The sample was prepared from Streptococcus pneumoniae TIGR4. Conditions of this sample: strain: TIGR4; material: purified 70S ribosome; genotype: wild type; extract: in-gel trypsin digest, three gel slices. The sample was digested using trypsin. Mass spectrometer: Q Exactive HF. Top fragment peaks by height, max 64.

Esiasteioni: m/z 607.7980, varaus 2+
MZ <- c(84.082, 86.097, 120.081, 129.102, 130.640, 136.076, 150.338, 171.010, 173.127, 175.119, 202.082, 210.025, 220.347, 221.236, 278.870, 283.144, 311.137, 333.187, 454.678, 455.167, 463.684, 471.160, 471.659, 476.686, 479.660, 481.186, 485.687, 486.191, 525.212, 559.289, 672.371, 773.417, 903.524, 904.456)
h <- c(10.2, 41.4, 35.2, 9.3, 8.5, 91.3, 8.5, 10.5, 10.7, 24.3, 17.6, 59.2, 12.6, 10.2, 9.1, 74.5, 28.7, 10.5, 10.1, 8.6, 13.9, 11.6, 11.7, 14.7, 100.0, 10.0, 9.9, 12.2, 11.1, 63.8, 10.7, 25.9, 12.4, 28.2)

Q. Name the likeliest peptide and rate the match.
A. YFMTIPEASR
Confidence: firm, 99%

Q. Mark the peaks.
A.
* 86.097 = Imm-L/I
* 120.081 = Imm-F
* 136.076 = Imm-Y
* 175.119 = y1
* 283.144 = a2
* 311.137 = b2
* 333.187 = y3
* 525.212 = b4-H2O
* 559.289 = y5
* 672.371 = y6
* 773.417 = y7
* 904.456 = y8

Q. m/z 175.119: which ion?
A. That's y1 at m/z 175.119, in other words the last residue (R), charge 1+.